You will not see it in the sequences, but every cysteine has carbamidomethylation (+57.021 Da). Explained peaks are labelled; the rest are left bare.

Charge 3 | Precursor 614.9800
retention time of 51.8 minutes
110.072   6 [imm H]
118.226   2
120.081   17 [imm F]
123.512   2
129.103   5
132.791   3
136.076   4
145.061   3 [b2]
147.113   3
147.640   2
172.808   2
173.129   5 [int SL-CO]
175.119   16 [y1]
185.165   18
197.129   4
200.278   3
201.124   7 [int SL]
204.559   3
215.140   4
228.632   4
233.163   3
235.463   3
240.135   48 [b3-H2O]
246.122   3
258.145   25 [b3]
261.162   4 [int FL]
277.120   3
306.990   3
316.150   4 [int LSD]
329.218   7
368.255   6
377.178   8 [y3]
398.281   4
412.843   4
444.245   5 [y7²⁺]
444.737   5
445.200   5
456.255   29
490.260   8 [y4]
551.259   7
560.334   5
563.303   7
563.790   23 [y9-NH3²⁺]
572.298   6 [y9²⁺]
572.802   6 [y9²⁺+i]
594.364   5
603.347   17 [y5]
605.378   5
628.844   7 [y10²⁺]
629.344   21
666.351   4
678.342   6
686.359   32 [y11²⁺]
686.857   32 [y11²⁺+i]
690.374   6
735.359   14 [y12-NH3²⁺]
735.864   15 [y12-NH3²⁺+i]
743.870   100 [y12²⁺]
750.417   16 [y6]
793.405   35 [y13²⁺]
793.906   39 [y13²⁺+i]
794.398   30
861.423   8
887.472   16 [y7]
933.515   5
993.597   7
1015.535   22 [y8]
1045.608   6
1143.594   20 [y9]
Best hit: GSLVDN[Deamidated]IQQHFLLSDR (strong, 90%)
Formula: C80H127N23O27
Calculated mass: 1841.9272 Da
Error: -4.9 ppm
Protein's organism: Homo sapiens
Measured neutral mass: 1841.918 Da
Order not shown by the fragments: G1-S2, S14-D15

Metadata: Sample organism: Homo sapiens. Enzymatic digestion was performed using trypsin. Precursor fragmentation: HCD.